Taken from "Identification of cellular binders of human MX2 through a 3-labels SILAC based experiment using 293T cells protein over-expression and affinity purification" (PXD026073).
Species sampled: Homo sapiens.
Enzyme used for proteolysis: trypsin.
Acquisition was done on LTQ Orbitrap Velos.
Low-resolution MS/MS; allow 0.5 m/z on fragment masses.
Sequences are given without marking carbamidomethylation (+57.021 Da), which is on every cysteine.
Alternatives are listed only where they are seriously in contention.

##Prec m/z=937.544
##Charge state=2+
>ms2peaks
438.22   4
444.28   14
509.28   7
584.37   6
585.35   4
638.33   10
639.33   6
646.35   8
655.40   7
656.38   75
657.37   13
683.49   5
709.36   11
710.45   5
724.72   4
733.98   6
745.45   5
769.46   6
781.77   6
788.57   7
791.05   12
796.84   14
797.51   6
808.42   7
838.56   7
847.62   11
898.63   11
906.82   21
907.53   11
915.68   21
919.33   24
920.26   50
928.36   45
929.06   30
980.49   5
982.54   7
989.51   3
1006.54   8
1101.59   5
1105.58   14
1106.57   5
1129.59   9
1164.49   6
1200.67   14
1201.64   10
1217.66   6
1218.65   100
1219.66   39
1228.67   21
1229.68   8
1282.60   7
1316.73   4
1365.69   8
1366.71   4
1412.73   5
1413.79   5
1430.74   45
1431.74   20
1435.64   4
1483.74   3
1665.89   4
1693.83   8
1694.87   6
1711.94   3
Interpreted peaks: 509.28 y4+, 646.35 y5+, 745.45 y6+, 1006.54 y8+, 1105.58 y9+, 1218.65 y10+, 1430.74 y12+, 796.84 y13++, 444.28 b4+, 656.38 b6+, 769.46 b7+, 982.54 b9+, 1129.59 b10+, 1228.67 b11+, 1365.69 b12+, 791.05 b14++, 1693.83 b15+, 847.62 b15++, 989.51 y8-NH3+, 1316.73 y11-NH3+, 1412.73 y12-H2O+, 638.33 b6-H2O+, 1101.59 a10+, 1665.89 a15+, 1200.67 y10-H2O+ or a11+, 928.36 prec-H2O++, 657.37 b6+ isotope, 1106.57 y9+ isotope, 1219.66 y10+ isotope, 1229.68 b11+ isotope, 1366.71 b12+ isotope, 1431.74 y12+ isotope, 1694.87 b15+ isotope
Ranking:
* APIR[+6.0201]PDIVNFVHTNLR[+6.0201] (confidence 99%)
Elemental formula: C72[13C]12H136N26O22
Theoretical neutral mass: 1873.0725 Da
Backbone bonds with an ion: 11 of 15
Protein's organism: Homo sapiens